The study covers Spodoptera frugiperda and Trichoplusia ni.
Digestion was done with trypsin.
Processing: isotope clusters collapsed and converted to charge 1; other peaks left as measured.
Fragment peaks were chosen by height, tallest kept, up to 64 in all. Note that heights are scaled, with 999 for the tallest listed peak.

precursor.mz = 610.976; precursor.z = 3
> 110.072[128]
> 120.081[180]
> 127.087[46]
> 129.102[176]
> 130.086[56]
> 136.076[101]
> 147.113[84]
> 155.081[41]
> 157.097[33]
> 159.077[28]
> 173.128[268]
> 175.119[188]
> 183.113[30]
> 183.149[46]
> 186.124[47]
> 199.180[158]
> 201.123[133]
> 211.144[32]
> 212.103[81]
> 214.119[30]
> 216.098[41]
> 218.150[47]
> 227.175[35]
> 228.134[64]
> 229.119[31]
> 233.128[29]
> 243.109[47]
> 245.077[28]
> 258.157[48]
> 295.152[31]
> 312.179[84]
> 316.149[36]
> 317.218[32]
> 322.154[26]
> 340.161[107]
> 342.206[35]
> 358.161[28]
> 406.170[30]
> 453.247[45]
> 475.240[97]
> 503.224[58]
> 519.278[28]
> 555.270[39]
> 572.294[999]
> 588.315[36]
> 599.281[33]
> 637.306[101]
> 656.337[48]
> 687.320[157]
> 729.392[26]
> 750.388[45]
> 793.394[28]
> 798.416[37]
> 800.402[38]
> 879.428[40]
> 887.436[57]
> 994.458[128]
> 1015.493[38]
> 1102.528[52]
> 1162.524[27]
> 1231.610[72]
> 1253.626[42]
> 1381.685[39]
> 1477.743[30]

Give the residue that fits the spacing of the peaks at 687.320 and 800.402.
Gap 113.082: leucine or isoleucine (L/I), residue mass 113.084.

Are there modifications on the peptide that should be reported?
The answer is no.

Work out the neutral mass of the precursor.
Neutral mass: 1829.906 Da; formula: (m/z − 1.00728) × 3.

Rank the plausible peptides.
LPNQYLSGASLDPYHR
How sure: 0.99

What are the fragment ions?
110.072 = immonium H | 136.076 = immonium Y | 159.077 = internal AS | 173.128 = internal LS-CO | 175.119 = y1 | 183.113 = internal LS-H2O | 183.149 = a2 | 201.123 = internal LS | 211.144 = b2 | 212.103 = internal PN | 216.098 = internal SGA | 229.119 = internal LD | 243.109 = internal NQ | 295.152 = y2-NH3 | 312.179 = y2 | 316.149 = internal SLD | 340.161 = internal PNQ | 406.170 = internal NQY | 453.247 = b4 | 475.240 = y3 | 503.224 = internal PNQY | 555.270 = y4-NH3 | 572.294 = y4 | 599.281 = b5-NH3 | 687.320 = y5 | 729.392 = b6 | 798.416 = b7-H2O | 800.402 = y6 | 887.436 = y7 | 1015.493 = y9 | 1102.528 = y10